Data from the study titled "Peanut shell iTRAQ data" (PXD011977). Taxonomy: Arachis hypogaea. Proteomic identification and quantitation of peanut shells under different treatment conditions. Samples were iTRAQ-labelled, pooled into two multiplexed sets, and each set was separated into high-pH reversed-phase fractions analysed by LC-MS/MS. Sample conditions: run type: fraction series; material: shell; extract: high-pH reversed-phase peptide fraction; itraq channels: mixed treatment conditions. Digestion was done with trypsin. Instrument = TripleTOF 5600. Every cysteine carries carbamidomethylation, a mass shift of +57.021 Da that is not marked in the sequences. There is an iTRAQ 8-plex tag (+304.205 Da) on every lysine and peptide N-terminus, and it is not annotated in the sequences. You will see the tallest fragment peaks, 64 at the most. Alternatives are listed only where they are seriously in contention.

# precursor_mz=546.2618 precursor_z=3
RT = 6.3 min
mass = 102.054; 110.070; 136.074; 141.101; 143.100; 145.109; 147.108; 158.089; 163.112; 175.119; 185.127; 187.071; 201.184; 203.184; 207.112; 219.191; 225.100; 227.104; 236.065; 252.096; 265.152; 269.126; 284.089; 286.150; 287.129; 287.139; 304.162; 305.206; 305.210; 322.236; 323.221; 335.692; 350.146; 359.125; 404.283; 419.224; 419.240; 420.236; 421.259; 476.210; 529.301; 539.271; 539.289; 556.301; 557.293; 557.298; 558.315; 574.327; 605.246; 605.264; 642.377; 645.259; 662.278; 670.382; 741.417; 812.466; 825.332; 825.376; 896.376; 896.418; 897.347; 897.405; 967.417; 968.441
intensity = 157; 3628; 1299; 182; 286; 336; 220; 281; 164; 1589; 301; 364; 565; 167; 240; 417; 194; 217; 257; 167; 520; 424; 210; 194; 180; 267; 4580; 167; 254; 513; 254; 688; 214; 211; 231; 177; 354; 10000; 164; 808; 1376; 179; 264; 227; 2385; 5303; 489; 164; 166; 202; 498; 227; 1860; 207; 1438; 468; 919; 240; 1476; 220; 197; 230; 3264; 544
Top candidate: DHIAAYGEGN[Deamidated]ER
Confidence in the match: confident
Modifications: deamidation on N10; Elemental formula: C62[13C]7H105N20[15N]O25; Precursor mass error: -9.8 ppm; Matched intensity: 78%; Bond coverage: 10 of 11; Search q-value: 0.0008; Precursor neutral mass: 1635.764 Da; Order not shown by the fragments: G9-N10
Ions assigned:
y1 175.119
y2 304.162
y4 476.210
y5 605.246
y6 662.278
y7 825.332
y8 896.376
y9 967.417
b1 420.236
b2 557.298
b3 670.382
b3++ 335.692
b4 741.417
b5 812.466
y1-NH3 158.089
y2-H2O 286.150
y2-NH3 287.139
y6-NH3 645.259
b2-H2O 539.289
a2 529.301
a3 642.377
internal IA 185.127
internal GE 187.071
internal GEGN[Deamidated] 359.125
internal IAAY 419.224
Imm-E 102.054
Imm-H 110.070
Imm-Y 136.074
intact tag 305.210